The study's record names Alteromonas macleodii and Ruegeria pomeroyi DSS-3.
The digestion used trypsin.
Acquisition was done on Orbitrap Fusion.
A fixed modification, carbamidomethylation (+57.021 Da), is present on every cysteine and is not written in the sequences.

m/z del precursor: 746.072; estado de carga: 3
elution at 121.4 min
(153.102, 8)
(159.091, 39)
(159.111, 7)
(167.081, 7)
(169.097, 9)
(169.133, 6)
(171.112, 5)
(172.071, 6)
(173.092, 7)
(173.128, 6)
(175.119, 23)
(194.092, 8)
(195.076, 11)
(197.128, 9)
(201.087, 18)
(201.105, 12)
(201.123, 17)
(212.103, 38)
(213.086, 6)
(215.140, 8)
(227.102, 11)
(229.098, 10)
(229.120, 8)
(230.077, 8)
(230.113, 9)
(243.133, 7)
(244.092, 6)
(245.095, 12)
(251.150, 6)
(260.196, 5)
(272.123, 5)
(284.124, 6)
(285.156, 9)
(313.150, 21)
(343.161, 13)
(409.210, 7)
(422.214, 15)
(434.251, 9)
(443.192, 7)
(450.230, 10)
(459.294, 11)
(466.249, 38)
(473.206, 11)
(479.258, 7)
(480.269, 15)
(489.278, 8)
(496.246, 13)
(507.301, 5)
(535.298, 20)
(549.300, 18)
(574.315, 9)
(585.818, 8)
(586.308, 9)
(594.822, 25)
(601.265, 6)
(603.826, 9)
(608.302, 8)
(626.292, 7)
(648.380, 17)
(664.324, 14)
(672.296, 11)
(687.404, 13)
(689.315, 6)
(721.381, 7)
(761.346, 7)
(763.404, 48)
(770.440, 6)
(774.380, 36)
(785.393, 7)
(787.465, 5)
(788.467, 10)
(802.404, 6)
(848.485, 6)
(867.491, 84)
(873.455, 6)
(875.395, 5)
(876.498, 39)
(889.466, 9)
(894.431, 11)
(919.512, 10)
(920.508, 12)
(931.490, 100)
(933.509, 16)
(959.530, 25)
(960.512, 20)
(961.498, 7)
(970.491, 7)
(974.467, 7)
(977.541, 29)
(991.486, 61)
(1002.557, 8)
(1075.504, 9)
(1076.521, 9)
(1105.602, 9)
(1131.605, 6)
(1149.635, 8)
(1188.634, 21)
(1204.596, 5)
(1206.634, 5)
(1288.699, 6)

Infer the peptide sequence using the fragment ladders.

Neutral precursor mass: 2235.194 Da, from m/z 746.072 at charge 3+.

The y series goes from the C-terminus, and its starting value is water plus a proton (19.018):
y2 260.196: +241.178 = possibly K + L/I (order not shown)
y4 459.294: +199.098 = possibly A + Q (order not shown)
y5 574.315: +115.021 = D
y6 687.404: +113.089 = L/I
y8 931.490: +244.086 = possibly D + E, or M(+15.99) + P (order not shown)
y10 1131.605: +200.115 = possibly L/I + S, or T + V (order not shown)
Last y -> MH+ (whole peptide): 1104.60 = an open gap

The b series is read from the N-terminus and starts from a proton (1.007):
b2 172.071: +171.064 = possibly G + N (order not shown)
b3 285.156: +113.085 = L/I
b4 422.214: +137.058 = H
b5 535.298: +113.084 = L/I
b6 648.380: +113.082 = L/I
b7 763.404: +115.024 = D
b8 876.498: +113.094 = L/I
b9 977.541: +101.043 = T
b10 1105.602: +128.061 = Q
b11 1206.634: +101.032 = T

From b 1206.634, y 931.490 and the neutral mass: 99.08 = V

Combined: <gap 171.064>LHLLDLTQTV<gap 244.086>LD<gap 199.098><gap 241.178>. These steps give only the mass of each gap. Leu and Ile weigh the same, so both are written L.

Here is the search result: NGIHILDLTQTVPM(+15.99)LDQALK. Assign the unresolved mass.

- NG: calculated 171.064, observed 171.064
- PM(+15.99): calculated 244.088, observed 244.086
- QA: calculated 199.096, observed 199.098
- LK: calculated 241.179, observed 241.178
Total: 2235.193 Da calculated, 2235.194 Da from the precursor.

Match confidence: secure, 99%
Peaks accounted for: 931.490 -> y8, 867.491 -> y8-CH4SO, 763.404 -> b7, 876.498 -> b8, 466.249 -> y8^2, 977.541 -> b9, 959.530 -> b9-H2O, 594.822 -> b11-H2O^2, 1188.634 -> b11-H2O, 535.298 -> b5, 960.512 -> b9-NH3, 648.380 -> b6, 480.269 -> b9-H2O^2, 422.214 -> b4, 687.404 -> y6, 473.206 -> int PM(+15.99)LD, 459.294 -> y4, 434.251 -> y8-CH4SO^2, 574.315 -> y5, 285.156 -> b3, 603.826 -> b11^2, 889.466 -> b16^2, 1105.602 -> b10, 489.278 -> b9^2, 479.258 -> int HILD, 409.210 -> y7-NH3^2, 172.071 -> b2, 1288.699 -> b12-NH3, 601.265 -> int PM(+15.99)LDQ, 770.440 -> y7-CH4SO, 1131.605 -> y10, 260.196 -> y2, 507.301 -> a5, 1206.634 -> b11
Another precursor seems to contribute: AEAPAWCFVNVPMVDVSSTR [z=3] - 175.119 -> y1, 201.087 -> b2, 272.123 -> b3, 450.230 -> y4, 549.300 -> y5, 626.292 -> b6, 664.324 -> y6, 894.431 -> y8, 991.486 -> y9, 1204.596 -> y11